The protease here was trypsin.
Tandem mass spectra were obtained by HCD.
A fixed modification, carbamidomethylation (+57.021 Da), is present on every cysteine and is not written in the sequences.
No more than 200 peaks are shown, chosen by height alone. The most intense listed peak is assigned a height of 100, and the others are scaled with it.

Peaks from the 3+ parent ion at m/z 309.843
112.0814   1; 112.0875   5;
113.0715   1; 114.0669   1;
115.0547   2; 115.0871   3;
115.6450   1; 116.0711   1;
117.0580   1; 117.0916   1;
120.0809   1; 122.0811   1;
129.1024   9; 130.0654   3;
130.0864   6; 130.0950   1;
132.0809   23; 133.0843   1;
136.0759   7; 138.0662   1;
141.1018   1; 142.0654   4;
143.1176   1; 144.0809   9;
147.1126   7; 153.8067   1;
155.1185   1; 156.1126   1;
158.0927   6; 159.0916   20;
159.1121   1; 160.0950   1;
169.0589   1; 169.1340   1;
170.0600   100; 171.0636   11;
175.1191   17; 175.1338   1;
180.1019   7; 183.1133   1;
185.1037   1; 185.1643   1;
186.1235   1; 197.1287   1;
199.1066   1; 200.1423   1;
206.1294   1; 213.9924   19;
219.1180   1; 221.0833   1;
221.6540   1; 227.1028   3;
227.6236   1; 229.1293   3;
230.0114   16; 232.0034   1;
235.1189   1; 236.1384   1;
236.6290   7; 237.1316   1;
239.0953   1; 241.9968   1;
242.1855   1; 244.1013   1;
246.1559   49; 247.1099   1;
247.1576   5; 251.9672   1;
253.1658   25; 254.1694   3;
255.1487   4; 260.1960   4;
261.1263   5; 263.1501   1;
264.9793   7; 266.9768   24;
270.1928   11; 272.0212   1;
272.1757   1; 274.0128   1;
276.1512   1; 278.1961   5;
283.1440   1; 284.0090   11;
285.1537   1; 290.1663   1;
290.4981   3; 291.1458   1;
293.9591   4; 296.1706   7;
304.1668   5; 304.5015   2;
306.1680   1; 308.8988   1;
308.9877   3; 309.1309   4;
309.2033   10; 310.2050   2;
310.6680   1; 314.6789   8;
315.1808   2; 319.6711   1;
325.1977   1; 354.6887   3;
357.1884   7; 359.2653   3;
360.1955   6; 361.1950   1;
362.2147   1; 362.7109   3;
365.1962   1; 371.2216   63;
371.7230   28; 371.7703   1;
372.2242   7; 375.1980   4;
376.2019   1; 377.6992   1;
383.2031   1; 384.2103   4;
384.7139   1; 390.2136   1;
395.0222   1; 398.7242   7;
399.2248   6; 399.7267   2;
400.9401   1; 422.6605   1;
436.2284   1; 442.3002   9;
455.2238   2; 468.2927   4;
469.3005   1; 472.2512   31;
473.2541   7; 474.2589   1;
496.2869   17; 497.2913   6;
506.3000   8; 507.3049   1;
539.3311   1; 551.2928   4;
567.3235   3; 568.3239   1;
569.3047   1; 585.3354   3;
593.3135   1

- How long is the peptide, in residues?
  It contains 7 residues.

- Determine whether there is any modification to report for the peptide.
  No reportable modification.

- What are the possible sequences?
    WLRPEAR - almost certain

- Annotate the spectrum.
  112.0875 [immonium R-17] | 158.0927 [y1-17] | 159.0916 [immonium W] | 160.0950 [immonium W isotope] | 175.1191 [y1] | 227.6236 [y4-18^2+] | 229.1293 [y2-17] | 236.6290 [y4^2+] | 237.1316 [y4^2+ isotope] | 246.1559 [y2] | 247.1576 [y2 isotope] | 272.1757 [a2] | 304.1668 [prec-17^3+] | 304.5015 [prec-17^3+ isotope] | 306.1680 [y5-17^2+] | 314.6789 [y5^2+] | 315.1808 [y5^2+ isotope] | 357.1884 [y3-18] | 362.2147 [y6-18^2+] | 362.7109 [y6-17^2+] | 371.2216 [y6^2+] | 371.7230 [y6^2+ isotope] | 372.2242 [y6^2+ 2nd isotope] | 375.1980 [y3] | 376.2019 [y3 isotope] | 383.2031 [int RPE] | 455.2238 [y4-17] | 472.2512 [y4] | 473.2541 [y4 isotope] | 474.2589 [y4 2nd isotope] | 496.2869 [int LRPE] | 497.2913 [int LRPE isotope]

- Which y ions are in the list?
  y1, y2, y3, y4, y5 and y6.

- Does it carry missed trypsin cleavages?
  No, none.

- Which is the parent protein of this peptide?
  Zinc finger protein 197 (ZNF197, O14709), residues 70 to 76 (not unique: other genes encoding it, 1).